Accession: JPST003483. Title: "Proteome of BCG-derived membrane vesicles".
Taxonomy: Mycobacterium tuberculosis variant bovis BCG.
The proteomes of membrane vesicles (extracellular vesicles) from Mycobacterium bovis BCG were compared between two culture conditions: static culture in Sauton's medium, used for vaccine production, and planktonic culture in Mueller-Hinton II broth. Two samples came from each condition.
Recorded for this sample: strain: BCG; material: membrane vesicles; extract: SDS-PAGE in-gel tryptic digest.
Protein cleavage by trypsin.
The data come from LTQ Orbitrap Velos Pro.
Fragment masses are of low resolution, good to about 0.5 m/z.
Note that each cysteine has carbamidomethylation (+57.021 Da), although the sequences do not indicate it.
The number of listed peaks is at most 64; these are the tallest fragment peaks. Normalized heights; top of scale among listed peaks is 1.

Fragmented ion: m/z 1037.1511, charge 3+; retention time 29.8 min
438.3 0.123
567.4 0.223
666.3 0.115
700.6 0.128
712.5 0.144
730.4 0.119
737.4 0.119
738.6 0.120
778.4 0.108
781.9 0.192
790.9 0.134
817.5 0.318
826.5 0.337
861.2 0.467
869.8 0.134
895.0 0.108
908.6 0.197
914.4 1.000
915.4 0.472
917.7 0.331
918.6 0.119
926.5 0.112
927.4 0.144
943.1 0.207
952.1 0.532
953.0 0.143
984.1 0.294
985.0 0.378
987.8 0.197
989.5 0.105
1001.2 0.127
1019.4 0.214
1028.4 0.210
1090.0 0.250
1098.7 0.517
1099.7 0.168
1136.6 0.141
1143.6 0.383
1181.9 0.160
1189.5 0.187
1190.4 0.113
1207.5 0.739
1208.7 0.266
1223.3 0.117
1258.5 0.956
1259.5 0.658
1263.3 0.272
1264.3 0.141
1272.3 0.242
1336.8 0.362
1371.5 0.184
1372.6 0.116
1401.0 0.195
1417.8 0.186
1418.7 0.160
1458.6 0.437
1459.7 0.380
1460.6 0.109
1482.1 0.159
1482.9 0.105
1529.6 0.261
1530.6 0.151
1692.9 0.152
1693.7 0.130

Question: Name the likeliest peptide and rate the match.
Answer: GSELHAAAGGPTSAPIYASIDDNPSYEQYK, probability 99%

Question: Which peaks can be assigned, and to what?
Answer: 438.3: y3, 730.4: y5, 914.4: y7, 1028.4: y8, 1143.6: y9, 1258.5: y10, 1371.5: y11, 1458.6: y12, 1529.6: y13, 952.1: y16 2+, 987.8: y17 2+, 908.6: y26 3+, 666.3: b7, 737.4: b8, 1136.6: b13, 1207.5: b14, 1417.8: b16, 790.9: b17 2+, 826.5: b18 2+, 869.8: b19 2+, 926.5: b20 2+, 984.1: b21 2+, 1098.7: b23 2+, 1272.3: b26 2+, 1336.8: b27 2+, 1401.0: b28 2+, 1482.1: b29 2+, 943.1: y16-H2O 2+, 1189.5: b14-H2O, 700.6: b16-H2O 2+, 781.9: b17-H2O 2+, 861.2: b19-H2O 2+, 917.7: b20-H2O 2+, 1263.3: b26-H2O 2+, 567.4: y4 or a6, 817.5: y6 or b18-H2O 2+, 1090.0: b23-NH3 2+ or b23-H2O 2+, 915.4: y7 M+1, 1190.4: b14-H2O M+1, 1208.7: b14 M+1, 1259.5: y10 M+1, 1372.6: y11 M+1, 1459.7: y12 M+1, 1530.6: y13 M+1

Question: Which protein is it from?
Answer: Putative peptidoglycan hydrolase Rv2525c (Rv2525c, I6XEI5), residues 124 to 153.